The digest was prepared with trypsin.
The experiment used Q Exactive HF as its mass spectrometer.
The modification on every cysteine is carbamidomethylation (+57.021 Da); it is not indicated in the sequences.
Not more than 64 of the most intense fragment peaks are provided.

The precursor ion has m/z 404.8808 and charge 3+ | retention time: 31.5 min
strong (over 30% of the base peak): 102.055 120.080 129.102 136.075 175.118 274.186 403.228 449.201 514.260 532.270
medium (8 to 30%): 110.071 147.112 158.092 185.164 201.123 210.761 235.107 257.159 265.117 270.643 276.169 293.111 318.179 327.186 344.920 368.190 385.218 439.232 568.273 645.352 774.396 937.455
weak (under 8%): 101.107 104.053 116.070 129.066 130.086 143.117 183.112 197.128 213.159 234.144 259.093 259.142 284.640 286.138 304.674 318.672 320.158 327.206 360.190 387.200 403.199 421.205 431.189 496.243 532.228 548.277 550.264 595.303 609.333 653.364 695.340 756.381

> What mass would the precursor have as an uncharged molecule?
1211.621 Da, obtained as 3 × (m/z − 1.00728).

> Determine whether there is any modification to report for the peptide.
No, none.

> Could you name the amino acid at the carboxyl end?
R (arginine).

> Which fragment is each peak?
101.107 → immonium K
102.055 → immonium E
120.080 → immonium F
136.075 → immonium Y
158.092 → y1-NH3
175.118 → y1
257.159 → y2-NH3
259.093 → int(EE)
259.142 → b2-NH3
265.117 → int(YE-CO)
274.186 → y2
276.169 → b2
284.640 → b4^2
293.111 → int(YE)
385.218 → y3-H2O
403.199 → int(KYE-H2O)
403.228 → y3
421.205 → int(KYE)
439.232 → b3
514.260 → y4-H2O
532.270 → y4
550.264 → b4-H2O
568.273 → b4
645.352 → y5
756.381 → y6-H2O
774.396 → y6
937.455 → y7

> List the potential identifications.
FKYEIEEVR [very strong, 99%]

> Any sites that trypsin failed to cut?
1 altogether: after K2.